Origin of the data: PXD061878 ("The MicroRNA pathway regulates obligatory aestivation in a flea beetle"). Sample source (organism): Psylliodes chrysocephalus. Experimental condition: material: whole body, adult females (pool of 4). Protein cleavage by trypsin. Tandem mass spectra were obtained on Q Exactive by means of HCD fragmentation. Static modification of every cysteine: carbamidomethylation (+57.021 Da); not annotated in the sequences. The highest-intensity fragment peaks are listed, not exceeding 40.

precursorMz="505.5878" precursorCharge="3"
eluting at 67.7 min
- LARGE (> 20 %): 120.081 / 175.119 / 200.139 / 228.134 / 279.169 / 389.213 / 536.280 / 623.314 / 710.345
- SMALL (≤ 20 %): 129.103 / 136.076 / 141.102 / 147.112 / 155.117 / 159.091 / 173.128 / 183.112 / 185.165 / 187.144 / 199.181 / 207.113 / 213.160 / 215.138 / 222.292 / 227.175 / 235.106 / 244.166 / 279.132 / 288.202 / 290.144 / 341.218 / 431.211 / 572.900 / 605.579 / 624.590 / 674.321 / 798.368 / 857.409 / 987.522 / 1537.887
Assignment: NILTTDFSSFVDR, firm, 99%
Modifications: none
Precursor mass error: +0.2 ppm
Precursor neutral mass: 1513.742 Da
Assignments:
imm F 120.081
y1 175.119
int LT-CO 187.144
int IL-CO 199.181
a2 200.139
int FS-CO 207.113
int LT 215.138
int IL 227.175
b2 228.134
int FS 235.106
y2 290.144
b3 341.218
y3 389.213
int LTTD 431.211
y4 536.280
y5 623.314
y6 710.345
y7 857.409